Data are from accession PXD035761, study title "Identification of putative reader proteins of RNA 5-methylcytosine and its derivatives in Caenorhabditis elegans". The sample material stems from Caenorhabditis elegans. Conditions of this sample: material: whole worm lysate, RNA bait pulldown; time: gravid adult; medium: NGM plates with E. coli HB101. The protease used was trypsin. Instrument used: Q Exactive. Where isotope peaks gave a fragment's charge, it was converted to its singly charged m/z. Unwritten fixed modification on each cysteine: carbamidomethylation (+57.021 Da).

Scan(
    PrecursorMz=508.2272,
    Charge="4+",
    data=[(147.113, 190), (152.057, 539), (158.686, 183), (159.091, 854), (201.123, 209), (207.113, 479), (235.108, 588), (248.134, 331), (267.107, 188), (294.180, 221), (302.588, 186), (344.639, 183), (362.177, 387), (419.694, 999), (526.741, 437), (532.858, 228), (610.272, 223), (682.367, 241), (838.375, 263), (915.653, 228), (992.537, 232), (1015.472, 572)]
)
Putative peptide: RDHSNLDVDYDDFYQK
How sure: 90%
Elemental formula: C88H124N24O32
Calculated mass: 2028.8813 Da
Mass error: -0.8 ppm
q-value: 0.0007
Protein: FAD-dependent oxidoreductase domain-containing protein 1 (CELE_M04B2.4, Q21504)
Residues the ladder does not order: R1-N5, V8-D9, Y10-Q15
Peak identities: 147.113 y1, 362.177 b6^2, 419.694 b7^2, 526.741 b9^2, 610.272 b5, 838.375 b7